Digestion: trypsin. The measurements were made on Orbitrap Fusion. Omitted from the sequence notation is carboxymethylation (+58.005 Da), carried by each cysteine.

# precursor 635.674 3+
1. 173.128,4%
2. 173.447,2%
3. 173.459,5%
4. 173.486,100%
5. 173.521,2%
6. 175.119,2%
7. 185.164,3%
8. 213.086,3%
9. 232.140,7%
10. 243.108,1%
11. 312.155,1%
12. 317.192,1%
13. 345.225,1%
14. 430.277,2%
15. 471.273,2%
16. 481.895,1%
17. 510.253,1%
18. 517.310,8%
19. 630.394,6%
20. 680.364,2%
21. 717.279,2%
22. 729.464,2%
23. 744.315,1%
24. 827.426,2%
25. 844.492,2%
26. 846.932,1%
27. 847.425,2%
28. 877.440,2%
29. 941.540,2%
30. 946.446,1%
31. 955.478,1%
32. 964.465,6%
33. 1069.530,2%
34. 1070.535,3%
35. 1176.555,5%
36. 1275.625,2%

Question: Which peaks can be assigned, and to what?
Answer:
517.31: y5
964.47: b8
630.39: y6
1176.56: b10
185.16: a2
941.54: y9
729.46: y7
471.27: y9^2+
1275.63: b11
844.49: y8
175.12: y1
430.28: y4
877.44: b7
846.93: y15^2+
317.19: y3
312.16: internal PDV

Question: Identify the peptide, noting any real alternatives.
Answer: VLYREDTSPDVLSLAAR
ID confidence: almost certain, 99%
Competing matches: none

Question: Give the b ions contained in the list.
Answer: b7, b8, b10 and b11.

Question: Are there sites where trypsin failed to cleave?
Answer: The count is 1, after R4.

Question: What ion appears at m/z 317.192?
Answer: Identity of m/z 317.192: y3 - the last 3 residues (AAR), charge 1+.

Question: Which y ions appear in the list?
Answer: y1, y3, y4, y5, y6, y7, y8, y9 and y15.